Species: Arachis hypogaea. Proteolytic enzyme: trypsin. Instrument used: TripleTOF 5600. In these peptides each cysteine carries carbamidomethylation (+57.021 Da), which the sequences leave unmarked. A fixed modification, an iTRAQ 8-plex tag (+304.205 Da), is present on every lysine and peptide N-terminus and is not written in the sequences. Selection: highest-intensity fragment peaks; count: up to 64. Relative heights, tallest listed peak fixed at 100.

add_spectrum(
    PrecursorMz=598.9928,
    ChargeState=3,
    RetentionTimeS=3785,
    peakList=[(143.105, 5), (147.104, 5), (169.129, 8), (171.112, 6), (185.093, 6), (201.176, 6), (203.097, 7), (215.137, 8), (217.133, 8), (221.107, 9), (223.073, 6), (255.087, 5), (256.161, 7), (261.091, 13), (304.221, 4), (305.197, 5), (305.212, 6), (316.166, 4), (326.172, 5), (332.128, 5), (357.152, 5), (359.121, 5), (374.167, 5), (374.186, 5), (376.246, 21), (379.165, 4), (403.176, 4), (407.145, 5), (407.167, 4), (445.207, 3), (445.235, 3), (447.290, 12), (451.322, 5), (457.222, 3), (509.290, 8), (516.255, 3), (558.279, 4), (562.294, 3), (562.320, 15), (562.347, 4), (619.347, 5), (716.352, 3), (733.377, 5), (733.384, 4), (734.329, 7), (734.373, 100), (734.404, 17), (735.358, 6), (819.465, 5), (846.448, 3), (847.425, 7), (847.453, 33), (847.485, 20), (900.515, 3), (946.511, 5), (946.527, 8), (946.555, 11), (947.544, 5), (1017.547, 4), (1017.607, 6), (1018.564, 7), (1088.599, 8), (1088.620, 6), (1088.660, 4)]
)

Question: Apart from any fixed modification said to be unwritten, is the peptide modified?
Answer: Yes - deamidation on N3.

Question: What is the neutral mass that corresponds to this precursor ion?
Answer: The calculation (m/z − 1.00728) × 3 returns 1793.957 Da.

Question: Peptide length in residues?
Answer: A total of 15 residues.

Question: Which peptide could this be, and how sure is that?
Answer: AAN[+0.9840]GDIVAAIMELTT
Estimated confidence: high

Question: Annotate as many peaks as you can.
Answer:
- internal AN[+0.9840]GD, 359.12
- b1, 376.25
- y4-H2O, 445.24
- b2, 447.29
- b3, 562.32
- b4, 619.35
- b5-H2O, 716.35
- b5, 734.37
- b6, 847.45
- b7, 946.51
- b8, 1017.55
- b9, 1088.60

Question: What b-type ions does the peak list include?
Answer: b1, b2, b3, b4, b5, b6, b7, b8 and b9.

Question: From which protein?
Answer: NAC-A/B domain-containing protein (Ahy_B10g106287, A0A444XAE3), residues 225 to 239; number of other genes with the same peptide: 2.

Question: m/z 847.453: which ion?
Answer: The peak at m/z 847.453 is b6: the first 6 residues (AANGDI), charge 1+.

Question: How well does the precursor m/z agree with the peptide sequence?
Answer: From the calculated m/z, 598.9869, an error of +9.9 ppm follows.